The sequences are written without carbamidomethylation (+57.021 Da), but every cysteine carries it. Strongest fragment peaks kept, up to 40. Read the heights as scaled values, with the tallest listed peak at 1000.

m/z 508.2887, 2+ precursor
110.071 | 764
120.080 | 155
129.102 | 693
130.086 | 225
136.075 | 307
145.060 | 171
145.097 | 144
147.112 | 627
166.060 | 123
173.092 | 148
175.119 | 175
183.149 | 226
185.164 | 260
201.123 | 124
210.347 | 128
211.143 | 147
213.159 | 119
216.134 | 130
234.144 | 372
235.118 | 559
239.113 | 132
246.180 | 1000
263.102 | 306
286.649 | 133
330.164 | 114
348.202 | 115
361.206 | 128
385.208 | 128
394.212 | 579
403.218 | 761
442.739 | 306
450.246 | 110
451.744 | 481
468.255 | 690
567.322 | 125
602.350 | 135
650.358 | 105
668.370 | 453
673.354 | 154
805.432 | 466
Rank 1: LPHTVPHSK
Confidence in the match: confident, 99%
Error: +1.8 ppm | Matched intensity: 68% | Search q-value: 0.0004 | Measured neutral mass: 1014.563 Da | Termini: one end was not made by the enzyme | Residues the ladder does not order: P6-H7
Peak assignments: 110.071 is imm(H), 129.102 is y1-18, 130.086 is y1-17, 147.112 is y1, 183.149 is a2, 201.123 is int(TV), 211.143 is b2, 216.134 is y2-18, 234.144 is y2, 235.118 is int(PH), 239.113 is int(HT), 348.202 is b3, 394.212 is y7-18(2+), 403.218 is y7(2+), 442.739 is y8-18(2+), 450.246 is y4-18, 451.744 is y8(2+), 468.255 is y4, 567.322 is y5, 650.358 is y6-18, 668.370 is y6, 805.432 is y7

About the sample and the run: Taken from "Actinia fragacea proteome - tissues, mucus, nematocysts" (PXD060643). The sample was taken from Actinia fragacea. Sample conditions: material: nematocysts; extract: SDT buffer protein extract, trypsin digest. For digestion, trypsin was used. Acquired on Q Exactive HF.